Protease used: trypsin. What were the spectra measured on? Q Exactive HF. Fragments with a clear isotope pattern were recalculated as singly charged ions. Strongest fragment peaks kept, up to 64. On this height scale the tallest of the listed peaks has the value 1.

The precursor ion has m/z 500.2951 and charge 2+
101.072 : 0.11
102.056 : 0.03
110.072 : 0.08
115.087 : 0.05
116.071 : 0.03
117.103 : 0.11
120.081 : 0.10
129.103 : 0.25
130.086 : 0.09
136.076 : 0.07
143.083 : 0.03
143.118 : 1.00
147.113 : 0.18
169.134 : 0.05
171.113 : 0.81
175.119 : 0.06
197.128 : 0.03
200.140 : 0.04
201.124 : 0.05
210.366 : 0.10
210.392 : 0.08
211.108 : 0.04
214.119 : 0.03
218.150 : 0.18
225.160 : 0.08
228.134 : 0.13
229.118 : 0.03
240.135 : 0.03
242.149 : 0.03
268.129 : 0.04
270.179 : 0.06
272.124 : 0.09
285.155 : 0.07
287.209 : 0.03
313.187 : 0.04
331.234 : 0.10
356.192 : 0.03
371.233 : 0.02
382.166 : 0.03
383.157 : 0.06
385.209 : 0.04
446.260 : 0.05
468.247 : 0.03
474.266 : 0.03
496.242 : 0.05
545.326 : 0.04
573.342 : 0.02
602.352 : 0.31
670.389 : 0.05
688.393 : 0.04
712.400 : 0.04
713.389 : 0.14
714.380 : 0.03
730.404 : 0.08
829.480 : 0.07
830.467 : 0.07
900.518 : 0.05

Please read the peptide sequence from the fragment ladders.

Taking the precursor at m/z 500.2951 with its charge of 2+, we get a neutral mass of 998.576 Da.

The y series is read from the C-terminus and starts from water plus a proton (19.018):
y1 147.113: +128.095 = K
y2 218.150: +71.037 = A
y3 331.234: +113.084 = L/I
y4 446.260: +115.026 = maybe D
y5 545.326: +99.066 = V
y6 602.352: +57.026 = G
y7 730.404: +128.052 = Q
y8 829.480: +99.076 = V
y9 900.518: +71.038 = A
MH+ minus the last y ion: 99.06 = V

b ions read from the N-terminal end; the starting point is a proton (1.007):
b2 171.113: +170.106 = a gap (could be A + V, or G + L/I, in either order)
b3 270.179: +99.066 = V

From these steps alone: VAVQGV{115.026}LAK. L is written for L/I.

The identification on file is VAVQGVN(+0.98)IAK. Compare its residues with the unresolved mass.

115.026 Da is N(+0.98), whose residues add up to 115.027.
Whole peptide: calculated 998.576 Da, measured 998.576.

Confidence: 99%
Matched peaks:
101.07 Imm-Q
129.10 y1-H2O
130.09 y1-NH3
143.12 a2
147.11 y1
171.11 b2
200.14 y2-H2O
201.12 y2-NH3
218.15 y2
228.13 VQ internal
229.12 N(+0.98)I internal
270.18 b3
272.12 GVN(+0.98) internal
285.16 VQG internal
331.23 y3
356.19 AVQG internal
385.21 GVN(+0.98)I internal
446.26 y4
545.33 y5
602.35 y6
713.39 y7-NH3
730.40 y7
829.48 y8
900.52 y9